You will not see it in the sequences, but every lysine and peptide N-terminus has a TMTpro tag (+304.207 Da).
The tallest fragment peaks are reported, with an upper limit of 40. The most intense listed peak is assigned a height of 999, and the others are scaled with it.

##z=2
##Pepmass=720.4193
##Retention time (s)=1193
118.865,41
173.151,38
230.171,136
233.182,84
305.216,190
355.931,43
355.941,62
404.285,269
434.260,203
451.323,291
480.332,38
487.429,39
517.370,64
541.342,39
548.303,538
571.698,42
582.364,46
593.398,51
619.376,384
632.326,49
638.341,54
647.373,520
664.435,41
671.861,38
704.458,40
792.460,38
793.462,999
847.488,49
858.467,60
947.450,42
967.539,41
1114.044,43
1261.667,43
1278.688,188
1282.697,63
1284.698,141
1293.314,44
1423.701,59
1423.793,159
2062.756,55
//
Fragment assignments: y_1 +K = 451.323, y_2 +M = 582.364, y_4 +PN = 793.462, b_1 +E = 434.260, b_2 +N = 548.303, b_3 +V = 647.373, b_5 +PN = 858.467, a_3 = 619.376, cleaved tag = 305.216
Interpretation: ENVPNMK [0.95]
Mods: only the fixed ones; Chemical formula: C50[13C]14H108N12[15N]4O18S; Calculated monoisotopic mass: 1438.8099 Da; Matched intensity: 60%; Cleavages seen: 5 of 6; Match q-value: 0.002; Protein: Transforming growth factor beta receptor type 3 (Tgfbr3, O88393); Residues: 760-766; Stretches of unproven order: P4-N5

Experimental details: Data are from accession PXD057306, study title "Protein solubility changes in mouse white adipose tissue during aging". The specimen is from Mus musculus. The study examines how protein solubility (the insoluble proteome) changes in mouse white adipose tissue with aging. Soluble and insoluble tissue fractions were labeled with 18-plex TMT, pooled into one mix, and analyzed as a series of basic pH reverse phase fractions. Proteins were subjected to digestion with trypsin. Fragmentation: HCD; instrument: Q Exactive HF.